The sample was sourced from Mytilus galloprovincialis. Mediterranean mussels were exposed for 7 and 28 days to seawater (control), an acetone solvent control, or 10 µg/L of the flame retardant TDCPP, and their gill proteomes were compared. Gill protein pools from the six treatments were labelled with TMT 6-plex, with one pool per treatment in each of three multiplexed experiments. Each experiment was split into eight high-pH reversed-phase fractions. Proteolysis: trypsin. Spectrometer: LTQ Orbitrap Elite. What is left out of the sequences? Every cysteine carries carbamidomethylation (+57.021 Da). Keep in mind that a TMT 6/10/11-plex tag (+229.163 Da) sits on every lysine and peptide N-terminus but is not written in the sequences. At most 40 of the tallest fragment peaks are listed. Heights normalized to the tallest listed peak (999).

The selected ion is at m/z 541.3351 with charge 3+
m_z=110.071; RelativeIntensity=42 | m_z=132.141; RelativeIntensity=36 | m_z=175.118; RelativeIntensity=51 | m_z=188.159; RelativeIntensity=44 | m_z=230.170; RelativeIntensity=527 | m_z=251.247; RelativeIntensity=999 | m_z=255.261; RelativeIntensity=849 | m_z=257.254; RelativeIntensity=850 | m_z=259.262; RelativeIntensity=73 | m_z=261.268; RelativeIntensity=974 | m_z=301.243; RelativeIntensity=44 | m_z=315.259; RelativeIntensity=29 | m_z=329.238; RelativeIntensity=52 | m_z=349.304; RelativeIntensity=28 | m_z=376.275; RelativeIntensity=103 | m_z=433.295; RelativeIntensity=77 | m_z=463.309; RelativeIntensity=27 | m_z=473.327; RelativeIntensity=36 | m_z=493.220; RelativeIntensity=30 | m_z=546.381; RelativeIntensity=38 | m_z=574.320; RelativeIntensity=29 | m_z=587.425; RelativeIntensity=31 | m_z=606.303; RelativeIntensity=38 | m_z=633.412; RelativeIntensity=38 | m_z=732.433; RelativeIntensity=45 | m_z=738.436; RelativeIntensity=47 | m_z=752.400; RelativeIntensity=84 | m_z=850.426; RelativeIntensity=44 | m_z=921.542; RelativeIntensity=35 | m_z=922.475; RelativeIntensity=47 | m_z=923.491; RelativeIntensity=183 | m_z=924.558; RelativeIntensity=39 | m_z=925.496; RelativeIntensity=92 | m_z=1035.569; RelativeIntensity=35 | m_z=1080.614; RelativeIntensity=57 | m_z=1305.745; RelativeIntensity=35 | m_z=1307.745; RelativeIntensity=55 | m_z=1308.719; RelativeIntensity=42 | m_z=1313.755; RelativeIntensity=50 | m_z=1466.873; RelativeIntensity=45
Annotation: 230.170: tag ion | 376.275: y1 | 433.295: y2 | 546.381: y3 | 587.425: b1 | 633.412: y4 | 1035.569: y7
ID: KLCESLGK
Estimated probability: 90%
Modified residues: only the fixed ones
Calculated monoisotopic mass: 1620.9841 Da
Explained intensity: 14%
Bond coverage: 5 of 7
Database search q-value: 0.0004
From protein: Coiled-coil domain-containing protein 171 (MGAL_10B033415, A0A8B6FZ96)